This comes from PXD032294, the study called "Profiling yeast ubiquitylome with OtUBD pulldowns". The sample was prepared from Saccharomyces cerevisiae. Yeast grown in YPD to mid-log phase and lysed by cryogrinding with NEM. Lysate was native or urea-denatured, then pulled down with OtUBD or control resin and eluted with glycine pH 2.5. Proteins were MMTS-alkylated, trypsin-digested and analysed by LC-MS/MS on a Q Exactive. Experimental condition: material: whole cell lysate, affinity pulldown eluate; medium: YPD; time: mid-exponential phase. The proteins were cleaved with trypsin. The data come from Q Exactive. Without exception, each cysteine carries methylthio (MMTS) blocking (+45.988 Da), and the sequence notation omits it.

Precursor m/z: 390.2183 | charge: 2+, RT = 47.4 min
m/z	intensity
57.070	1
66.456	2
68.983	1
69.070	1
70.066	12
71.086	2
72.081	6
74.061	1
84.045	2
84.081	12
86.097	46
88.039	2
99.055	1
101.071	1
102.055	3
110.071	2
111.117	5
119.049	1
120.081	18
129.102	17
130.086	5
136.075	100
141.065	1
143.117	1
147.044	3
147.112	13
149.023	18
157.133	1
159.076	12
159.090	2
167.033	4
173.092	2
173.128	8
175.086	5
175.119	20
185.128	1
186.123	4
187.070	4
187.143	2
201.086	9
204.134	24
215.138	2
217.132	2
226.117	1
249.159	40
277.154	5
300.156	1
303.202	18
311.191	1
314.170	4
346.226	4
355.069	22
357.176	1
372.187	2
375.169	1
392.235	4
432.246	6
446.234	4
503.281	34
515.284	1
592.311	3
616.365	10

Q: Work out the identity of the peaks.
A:
mz,ion
147.112,y1+ +K
204.134,y2+ +G
303.202,y3+ +V
432.246,y4+ +E
503.281,y5+ +A
616.365,y6+ +L
277.154,b2+ +YL
129.102,y1-H2O+
130.086,y1-NH3+
186.123,y2-H2O+
249.159,a2+
157.133,internal LA-CO
173.092,internal AE-CO
185.128,internal LA
201.086,internal AE
300.156,internal AEV
314.170,internal LAE
357.176,internal AEVG
72.081,imm V
84.045,imm E-H2O
84.081,imm K-NH3
86.097,imm L/I
102.055,imm E
136.075,imm Y

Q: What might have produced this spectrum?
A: YLAEVGK
ID confidence: 99%

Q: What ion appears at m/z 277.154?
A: You are looking at b2+ at m/z 277.154, which corresponds to the first 2 residues (YL), charge 1+.

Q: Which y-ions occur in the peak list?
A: y1, y2, y3, y4, y5 and y6.

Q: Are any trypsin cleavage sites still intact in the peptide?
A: No missed sites.